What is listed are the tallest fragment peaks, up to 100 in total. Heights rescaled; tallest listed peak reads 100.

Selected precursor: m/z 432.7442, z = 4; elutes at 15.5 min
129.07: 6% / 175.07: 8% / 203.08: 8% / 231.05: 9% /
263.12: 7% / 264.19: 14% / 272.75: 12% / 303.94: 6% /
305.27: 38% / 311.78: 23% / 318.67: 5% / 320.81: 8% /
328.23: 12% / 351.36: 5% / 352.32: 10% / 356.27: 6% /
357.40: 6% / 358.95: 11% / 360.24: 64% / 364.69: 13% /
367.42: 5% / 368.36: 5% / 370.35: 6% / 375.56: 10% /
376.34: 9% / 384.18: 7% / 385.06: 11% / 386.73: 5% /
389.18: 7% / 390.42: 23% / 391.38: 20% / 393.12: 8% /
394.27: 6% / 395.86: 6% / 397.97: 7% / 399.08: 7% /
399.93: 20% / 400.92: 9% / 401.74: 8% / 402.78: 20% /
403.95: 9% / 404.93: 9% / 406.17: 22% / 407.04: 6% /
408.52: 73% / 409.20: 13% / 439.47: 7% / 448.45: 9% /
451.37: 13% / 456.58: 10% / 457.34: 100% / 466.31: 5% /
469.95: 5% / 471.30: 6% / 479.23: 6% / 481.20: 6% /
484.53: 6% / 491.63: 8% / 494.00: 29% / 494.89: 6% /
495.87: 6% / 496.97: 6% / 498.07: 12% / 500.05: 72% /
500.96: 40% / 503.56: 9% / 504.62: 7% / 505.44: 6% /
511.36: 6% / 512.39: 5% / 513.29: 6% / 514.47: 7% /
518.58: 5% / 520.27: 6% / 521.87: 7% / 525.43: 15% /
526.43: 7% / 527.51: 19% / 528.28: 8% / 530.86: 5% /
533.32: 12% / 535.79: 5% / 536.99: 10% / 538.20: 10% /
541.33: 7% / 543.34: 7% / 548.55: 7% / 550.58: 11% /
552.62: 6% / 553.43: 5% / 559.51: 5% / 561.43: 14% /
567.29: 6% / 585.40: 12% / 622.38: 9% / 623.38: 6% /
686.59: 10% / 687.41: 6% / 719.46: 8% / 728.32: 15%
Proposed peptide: TEKPSK[Carbamidomethyl]SPPPPPPRR
Estimated confidence: 0.30
Other contenders: TEK[Carbamidomethyl]PSKSPPPPPPRR [0.25]; [Carbamidomethyl]-TEKPSKSPPPPPPRR [0.15]; TE[Carbamidomethyl]KPSKSPPPPPPRR [0.05]
The peaks do not settle the modification site.
Precursor neutral mass: 1726.948 Da
Peak labels, taking the likeliest candidate:
- 175.07: y1 +R
- 525.43: y4 +PPR
- 622.38: y5 +P
- 719.46: y6 +P
- 360.24: y6 2+
- 500.05: y13 3+
- 231.05: b2 +TE
- 543.34: b5 +KPS
- 728.32: b6 +K[Carbamidomethyl]
- 364.69: b6 2+
- 203.08: a2
- 305.27: y8 3+ or b8 3+
- 408.52: b7 2+ or y7 2+
- 526.43: y4 isotope

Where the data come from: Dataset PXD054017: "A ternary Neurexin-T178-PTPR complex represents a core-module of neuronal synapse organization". Species in the dataset: Mus musculus and Rattus norvegicus. Conditions of this sample: material: brain membrane fraction; treatment: affinity purification with anti-RTN4R; method: Orbitrap Elite, CID top10. The digestion used trypsin. Fragment m/z values are accurate only to about 0.5.